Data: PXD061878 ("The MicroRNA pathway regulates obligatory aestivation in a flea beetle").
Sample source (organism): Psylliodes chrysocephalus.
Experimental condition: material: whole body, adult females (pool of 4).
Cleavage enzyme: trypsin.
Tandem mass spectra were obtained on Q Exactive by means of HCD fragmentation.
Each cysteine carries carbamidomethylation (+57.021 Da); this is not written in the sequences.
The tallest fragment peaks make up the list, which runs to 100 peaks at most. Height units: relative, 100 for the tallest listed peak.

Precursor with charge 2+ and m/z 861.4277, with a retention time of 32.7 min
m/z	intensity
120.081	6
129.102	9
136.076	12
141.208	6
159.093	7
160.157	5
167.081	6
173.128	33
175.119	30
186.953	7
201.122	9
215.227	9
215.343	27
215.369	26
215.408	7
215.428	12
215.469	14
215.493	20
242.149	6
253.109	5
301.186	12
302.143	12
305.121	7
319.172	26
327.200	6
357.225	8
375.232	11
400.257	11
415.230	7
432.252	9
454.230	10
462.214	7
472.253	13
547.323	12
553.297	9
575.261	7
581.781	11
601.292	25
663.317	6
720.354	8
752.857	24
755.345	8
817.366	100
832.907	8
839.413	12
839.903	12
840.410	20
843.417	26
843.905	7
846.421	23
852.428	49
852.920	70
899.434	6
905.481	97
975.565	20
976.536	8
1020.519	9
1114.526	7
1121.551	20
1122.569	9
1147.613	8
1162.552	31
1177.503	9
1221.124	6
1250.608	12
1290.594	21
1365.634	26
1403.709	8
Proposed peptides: {"SIRDETDCSLIIGSR": "99%"}
Mods: only the fixed ones; Molecular formula: C69H120N22O27S; Calculated mass: 1720.8414 Da; Share of listed intensity explained: 55%; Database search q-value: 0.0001; Protein: Uncharacterized protein (PSYICH_LOCUS4384, A0A9P0CR35); Position in protein: 1137-1151; Organism: Psylliodes chrysocephalus; Stretches of unproven order: S1-I2, C8-L10, G13-S14
Peak assignments: 175.119 y1 +R, 319.172 y3 +GS, 432.252 y4 +I, 905.481 y8, 1020.519 y9 +D, 1121.551 y10 +T, 1250.608 y11 +E, 1365.634 y12 +D, 201.122 b2 +SI, 357.225 b3 +R, 472.253 b4 +D, 601.292 b5 +E, 817.366 b7 +TD, 1177.503 b10 +CSL, 1290.594 b11 +I, 1403.709 b12 +I, 302.143 y3-NH3, 415.230 y4-NH3, 752.857 y13-NH3 2+, 173.128 a2, 852.428 precursor-H2O 2+, 852.920 precursor-NH3 2+